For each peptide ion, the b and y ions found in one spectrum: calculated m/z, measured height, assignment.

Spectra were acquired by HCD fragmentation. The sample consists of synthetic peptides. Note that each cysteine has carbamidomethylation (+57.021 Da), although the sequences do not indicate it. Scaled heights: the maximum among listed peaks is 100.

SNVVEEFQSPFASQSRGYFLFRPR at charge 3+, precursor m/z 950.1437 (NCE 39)
175.119 5 y(1)
202.082 100 b(2)
272.172 13 y(2)
301.151 36 b(3)
400.219 4 b(4)
529.262 2 b(5)
914.984 3 y(15)(2+)
958.500 3 y(16)(2+)
1022.529 2 y(17)(2+)
1055.578 1 y(8)
1160.585 2 y(19)(2+)
1225.106 2 y(20)(2+)
1274.640 2 y(21)(2+)

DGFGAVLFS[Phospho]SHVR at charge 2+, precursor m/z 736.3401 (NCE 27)
175.119 32 y(1)
274.187 14 y(2)
320.124 12 b(3)
377.146 30 b(4)
448.183 86 b(5)
498.278 26 y(4)
512.752 9 y(8)(2+)
547.251 55 b(6)
576.782 28 y(10)(2+)
650.316 20 y(11)(2+)
660.335 34 b(7)
665.277 39 y(5)
812.345 54 y(6)
925.429 100 y(7)
1024.498 68 y(8)
1152.556 32 y(10)

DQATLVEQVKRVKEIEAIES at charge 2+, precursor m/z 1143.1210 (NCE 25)
235.092 2 y(2)
244.093 2 b(2)
416.178 3 b(4)
529.262 3 b(5)
548.256 3 y(5)
628.330 3 b(6)
661.340 3 y(6)
748.433 4 b(13)(2+)
790.383 4 y(7)
812.954 4 b(14)(2+)
869.497 33 b(15)(2+)
885.431 3 b(8)
918.478 3 y(8)
934.018 34 b(16)(2+)
935.536 2 y(16)(2+)
969.536 41 b(17)(2+)
986.060 2 y(17)(2+)
1017.546 8 y(9)
1026.078 100 b(18)(2+)
1085.608 18 y(19)(2+)
1090.600 71 b(19)(2+)
1112.595 2 b(10)
1173.647 3 y(10)
1268.696 3 b(11)

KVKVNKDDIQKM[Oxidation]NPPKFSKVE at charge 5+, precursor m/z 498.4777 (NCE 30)
148.060 100 y(1)
228.171 12 b(2)
247.129 22 y(2)
305.166 7 y(5)(2+)
375.224 12 y(3)
462.256 40 y(4)
464.267 45 b(8)(2+)
466.266 35 y(8)(2+)
483.590 12 y(12)(3+)
519.952 15 b(13)(3+)
520.809 20 b(9)(2+)
521.285 22 y(13)(3+)
523.287 17 y(9)(2+)
596.805 17 y(10)(2+)
597.970 15 y(15)(3+)
609.324 35 y(5)
660.853 38 y(11)(2+)
705.386 10 b(18)(3+)
711.705 10 y(18)(3+)
834.472 15 y(7)
931.525 10 y(8)

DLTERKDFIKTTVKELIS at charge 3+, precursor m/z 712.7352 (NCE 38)
106.050 32 y(1)
219.134 55 y(2)
229.118 65 b(2)
330.166 6 b(3)
429.719 26 b(7)(2+)
503.254 19 b(8)(2+)
559.796 13 b(9)(2+)
589.356 19 y(5)
615.310 16 b(5)
623.843 61 b(10)(2+)
674.367 35 b(11)(2+)
724.891 35 b(12)(2+)
743.405 42 b(6)
774.425 55 b(13)(2+)
838.473 42 b(14)(2+)
858.432 100 b(7)
902.994 42 b(15)(2+)
904.020 10 y(15)(2+)
959.536 29 b(16)(2+)
1005.500 61 b(8)
1118.584 65 b(9)
1246.679 10 b(10)

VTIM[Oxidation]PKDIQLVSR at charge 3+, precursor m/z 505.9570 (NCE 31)
175.119 11 y(1)
201.123 34 b(2)
237.655 1 y(4)(2+)
262.151 14 y(2)
314.207 4 b(3)
343.699 2 b(6)(2+)
361.219 35 y(3)
461.243 7 b(4)
474.303 55 y(4)
479.788 14 y(8)(2+)
521.784 1 b(9)(2+)
528.314 100 y(9)(2+)
601.832 71 y(10)(2+)
658.374 36 y(11)(2+)
671.376 1 b(12)(2+)
686.391 2 b(6)
708.898 54 y(12)(2+)
715.446 11 y(6)
801.417 6 b(7)
830.473 24 y(7)
914.502 4 b(8)
958.568 6 y(8)
1042.560 2 b(9)
1055.621 41 y(9)

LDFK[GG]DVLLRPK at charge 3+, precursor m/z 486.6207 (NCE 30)
147.113 32 y(1)
229.118 20 b(2)
244.166 17 y(2)
367.179 6 b(5)(2+)
400.267 14 y(3)
513.351 50 y(4)
541.838 15 y(8)(2+)
615.372 40 y(9)(2+)
626.435 39 y(5)
672.885 100 y(10)(2+)
725.503 10 y(6)
733.352 10 b(5)
832.420 13 b(6)
840.530 20 y(7)

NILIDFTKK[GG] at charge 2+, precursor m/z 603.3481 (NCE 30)
228.134 68 b(2)
261.156 4 y(1)
341.218 38 b(3)
389.251 14 y(2)
454.302 2 b(4)
489.785 2 y(7)(2+)
490.298 12 y(3)
546.327 4 y(8)(2+)
569.329 1 b(5)
637.367 20 y(4)
752.394 66 y(5)
865.478 74 y(6)
945.540 2 b(8)
978.562 100 y(7)

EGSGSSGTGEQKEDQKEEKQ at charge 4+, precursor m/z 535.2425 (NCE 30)
147.076 37 y(1)
187.071 8 b(2)
275.171 6 y(2)
331.179 4 y(5)(2+)
395.209 38 y(6)(2+)
404.214 6 y(3)
430.549 3 y(10)(3+)
452.722 7 y(7)(2+)
492.571 8 y(12)(3+)
517.243 10 y(8)(2+)
526.253 43 y(13)(3+)
533.257 13 y(4)
545.260 59 y(14)(3+)
574.271 100 y(15)(3+)
581.291 5 y(9)(2+)
603.282 53 y(16)(3+)
622.289 37 y(17)(3+)
645.320 15 y(10)(2+)
651.299 11 y(18)(3+)
661.352 5 y(5)
664.631 3 b(19)(3+)
670.307 2 y(19)(3+)
709.842 6 y(11)(2+)
738.352 40 y(12)(2+)
788.876 16 y(13)(2+)
817.387 29 y(14)(2+)
860.903 16 y(15)(2+)
904.419 6 y(16)(2+)
932.396 8 b(18)(2+)
932.930 3 y(17)(2+)
1033.480 2 y(8)

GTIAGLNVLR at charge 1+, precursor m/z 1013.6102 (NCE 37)
159.076 5 b(2)
175.119 100 y(1)
272.160 13 b(3)
288.203 16 y(2)
343.198 15 b(4)
387.271 18 y(3)
400.219 25 b(5)
501.314 11 y(4)
513.303 9 b(6)
614.398 4 y(5)
627.346 7 b(7)
671.420 10 y(6)
726.414 10 b(8)
742.457 9 y(7)
855.541 5 y(8)

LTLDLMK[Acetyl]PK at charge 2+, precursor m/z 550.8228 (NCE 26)
147.113 3 y(1)
215.139 49 b(2)
244.166 25 y(2)
329.701 1 y(5)(2+)
414.271 19 y(3)
443.250 13 b(4)
443.757 12 y(7)(2+)
477.770 1 b(8)(2+)
494.281 6 y(8)(2+)
545.312 32 y(4)
556.334 3 b(5)
658.396 29 y(5)
687.375 2 b(6)
773.423 61 y(6)
857.480 3 b(7)
886.507 100 y(7)
987.554 26 y(8)